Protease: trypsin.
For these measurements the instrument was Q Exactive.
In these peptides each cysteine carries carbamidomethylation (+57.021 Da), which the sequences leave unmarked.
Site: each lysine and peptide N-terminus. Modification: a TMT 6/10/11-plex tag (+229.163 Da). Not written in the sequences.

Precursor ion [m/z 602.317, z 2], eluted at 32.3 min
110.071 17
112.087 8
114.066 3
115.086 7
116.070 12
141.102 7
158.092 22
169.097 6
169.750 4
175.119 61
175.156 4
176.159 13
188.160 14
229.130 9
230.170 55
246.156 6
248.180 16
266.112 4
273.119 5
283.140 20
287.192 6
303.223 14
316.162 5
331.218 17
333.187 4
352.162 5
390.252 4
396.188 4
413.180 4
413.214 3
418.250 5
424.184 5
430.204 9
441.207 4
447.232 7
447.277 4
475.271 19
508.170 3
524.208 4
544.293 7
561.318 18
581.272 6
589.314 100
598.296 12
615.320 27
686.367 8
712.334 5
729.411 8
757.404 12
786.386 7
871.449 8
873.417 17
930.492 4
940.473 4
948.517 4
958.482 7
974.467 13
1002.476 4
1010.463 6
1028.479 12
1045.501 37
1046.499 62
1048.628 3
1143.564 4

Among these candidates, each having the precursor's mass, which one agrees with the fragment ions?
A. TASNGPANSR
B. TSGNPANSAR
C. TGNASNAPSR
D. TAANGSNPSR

The peptide is TSGNPANSAR (B). Matched b and y ions per candidate: 6 for A, 15 for B, 5 for C and 3 for D.

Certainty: high, 99%
Peaks accounted for:
  112.09 R-NH3 immonium
  141.10 PA-CO internal
  158.09 y1-NH3
  169.10 PA internal
  175.12 y1
  229.13 y2-NH3
  230.17 whole tag
  246.16 y2
  273.12 ANS internal
  283.14 NPA internal
  303.22 a1
  316.16 y3-NH3
  331.22 b1
  333.19 y3
  390.25 a2
  418.25 b2
  430.20 y4-NH3
  441.21 PANSA internal
  447.23 y4
  447.28 a3
  475.27 b3
  561.32 a4
  589.31 b4
  598.30 y6-NH3
  615.32 y6
  686.37 b5
  712.33 y7-NH3
  729.41 a6
  757.40 b6
  786.39 y8
  871.45 b7
  873.42 y9
  940.47 b8-H2O
  958.48 b8